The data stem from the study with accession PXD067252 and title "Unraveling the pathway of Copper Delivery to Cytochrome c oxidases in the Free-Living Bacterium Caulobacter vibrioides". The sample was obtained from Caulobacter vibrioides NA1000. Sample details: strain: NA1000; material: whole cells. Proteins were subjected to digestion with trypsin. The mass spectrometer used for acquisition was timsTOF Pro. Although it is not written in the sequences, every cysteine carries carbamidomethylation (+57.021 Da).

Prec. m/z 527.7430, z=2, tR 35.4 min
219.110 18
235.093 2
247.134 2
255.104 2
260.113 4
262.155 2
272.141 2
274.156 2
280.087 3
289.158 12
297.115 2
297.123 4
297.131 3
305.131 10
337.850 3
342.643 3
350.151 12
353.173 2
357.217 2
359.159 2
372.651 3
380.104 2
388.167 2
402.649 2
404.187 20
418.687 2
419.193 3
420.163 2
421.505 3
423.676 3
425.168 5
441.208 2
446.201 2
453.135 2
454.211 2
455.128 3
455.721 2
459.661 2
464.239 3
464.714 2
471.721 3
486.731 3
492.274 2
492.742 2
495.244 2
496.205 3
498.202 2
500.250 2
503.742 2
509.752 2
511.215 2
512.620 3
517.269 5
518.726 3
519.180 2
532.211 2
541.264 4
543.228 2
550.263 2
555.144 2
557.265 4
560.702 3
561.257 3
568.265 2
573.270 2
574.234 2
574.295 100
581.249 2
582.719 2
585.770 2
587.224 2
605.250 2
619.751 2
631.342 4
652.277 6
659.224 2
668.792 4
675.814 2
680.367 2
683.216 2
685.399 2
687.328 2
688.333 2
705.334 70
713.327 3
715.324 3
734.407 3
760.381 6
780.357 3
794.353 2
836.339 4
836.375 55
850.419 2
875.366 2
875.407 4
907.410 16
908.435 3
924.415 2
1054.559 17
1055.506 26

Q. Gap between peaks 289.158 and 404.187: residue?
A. The gap is 115.029, which matches aspartate (D), residue mass 115.027.

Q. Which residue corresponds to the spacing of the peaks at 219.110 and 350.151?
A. Observed difference: 131.041. Matching residue: methionine (M). Residue mass: 131.040.

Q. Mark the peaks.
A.
289.158	y3 +GGR
404.187	y4 +D
517.269	y5 +L
574.295	y6 +G
705.334	y7 +M
353.173	y7^2
836.375	y8 +M
418.687	y8^2
907.410	y9 +A
454.211	y9^2
219.110	b2 +FA
350.151	b3 +M
500.250	y5-NH3
557.265	y6-NH3
687.328	y7-H2O

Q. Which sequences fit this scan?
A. FAMMGLDGGR
Confidence in the match: 0.99
Alternative assignments: none close

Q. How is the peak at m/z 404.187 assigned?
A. The peak at m/z 404.187 comes from y4, that is, the last 4 residues (DGGR), charge 1+.

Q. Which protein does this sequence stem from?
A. Acyl-CoA dehydrogenase, short-chain specific (CCNA_01412, A0A0H3C6G8), residues 234 to 243.